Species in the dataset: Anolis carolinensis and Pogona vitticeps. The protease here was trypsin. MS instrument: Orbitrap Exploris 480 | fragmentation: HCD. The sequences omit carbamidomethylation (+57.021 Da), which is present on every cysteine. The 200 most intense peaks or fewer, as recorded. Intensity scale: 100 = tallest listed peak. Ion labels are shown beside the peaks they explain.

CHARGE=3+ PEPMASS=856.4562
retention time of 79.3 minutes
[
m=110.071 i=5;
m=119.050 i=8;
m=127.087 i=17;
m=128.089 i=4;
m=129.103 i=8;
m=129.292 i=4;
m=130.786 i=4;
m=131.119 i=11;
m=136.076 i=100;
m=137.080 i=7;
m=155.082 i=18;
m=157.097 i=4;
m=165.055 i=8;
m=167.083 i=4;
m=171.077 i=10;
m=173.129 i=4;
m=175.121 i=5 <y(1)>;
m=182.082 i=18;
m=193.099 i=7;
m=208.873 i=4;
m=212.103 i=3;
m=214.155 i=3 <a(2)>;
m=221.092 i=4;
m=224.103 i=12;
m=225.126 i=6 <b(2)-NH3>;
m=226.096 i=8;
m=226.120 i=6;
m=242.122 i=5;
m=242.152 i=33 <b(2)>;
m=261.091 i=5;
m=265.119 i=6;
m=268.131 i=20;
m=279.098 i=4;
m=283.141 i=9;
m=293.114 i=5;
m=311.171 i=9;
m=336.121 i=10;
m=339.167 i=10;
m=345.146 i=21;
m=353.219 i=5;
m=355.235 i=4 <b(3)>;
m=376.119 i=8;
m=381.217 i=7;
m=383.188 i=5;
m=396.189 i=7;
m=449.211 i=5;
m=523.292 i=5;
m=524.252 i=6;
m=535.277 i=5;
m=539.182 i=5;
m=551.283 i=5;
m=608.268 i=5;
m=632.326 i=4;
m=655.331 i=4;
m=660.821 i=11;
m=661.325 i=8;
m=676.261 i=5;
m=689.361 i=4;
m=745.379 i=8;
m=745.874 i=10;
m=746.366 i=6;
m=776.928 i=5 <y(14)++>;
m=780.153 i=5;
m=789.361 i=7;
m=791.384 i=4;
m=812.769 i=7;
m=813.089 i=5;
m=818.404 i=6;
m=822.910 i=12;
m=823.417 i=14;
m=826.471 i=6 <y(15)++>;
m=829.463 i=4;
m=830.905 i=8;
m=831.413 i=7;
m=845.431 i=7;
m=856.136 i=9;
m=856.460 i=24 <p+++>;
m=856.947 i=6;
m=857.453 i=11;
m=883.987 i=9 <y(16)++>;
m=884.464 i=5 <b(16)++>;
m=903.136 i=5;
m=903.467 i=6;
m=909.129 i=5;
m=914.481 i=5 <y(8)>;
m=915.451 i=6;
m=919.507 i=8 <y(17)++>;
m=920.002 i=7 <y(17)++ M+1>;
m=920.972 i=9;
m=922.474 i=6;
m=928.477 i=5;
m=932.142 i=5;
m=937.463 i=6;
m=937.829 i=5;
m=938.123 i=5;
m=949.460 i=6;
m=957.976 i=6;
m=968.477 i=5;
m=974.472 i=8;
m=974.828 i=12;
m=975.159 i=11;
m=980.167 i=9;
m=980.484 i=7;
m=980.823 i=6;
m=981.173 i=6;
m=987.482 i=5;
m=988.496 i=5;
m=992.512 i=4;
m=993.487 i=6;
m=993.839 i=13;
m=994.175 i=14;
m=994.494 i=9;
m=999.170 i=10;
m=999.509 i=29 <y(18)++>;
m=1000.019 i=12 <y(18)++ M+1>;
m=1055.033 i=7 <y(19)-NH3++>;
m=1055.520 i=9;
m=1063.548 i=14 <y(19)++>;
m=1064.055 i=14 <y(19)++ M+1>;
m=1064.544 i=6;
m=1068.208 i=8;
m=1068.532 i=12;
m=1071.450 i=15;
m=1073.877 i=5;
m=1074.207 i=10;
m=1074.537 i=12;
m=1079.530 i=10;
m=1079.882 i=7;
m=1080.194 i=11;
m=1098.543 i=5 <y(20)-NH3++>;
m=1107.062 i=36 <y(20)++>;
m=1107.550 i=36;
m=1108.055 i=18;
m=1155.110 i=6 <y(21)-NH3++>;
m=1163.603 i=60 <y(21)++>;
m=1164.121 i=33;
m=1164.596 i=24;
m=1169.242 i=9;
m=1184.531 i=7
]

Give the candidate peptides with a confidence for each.
IQLSQCADVIRALGQNPTNAEIR
Probability correct: 99%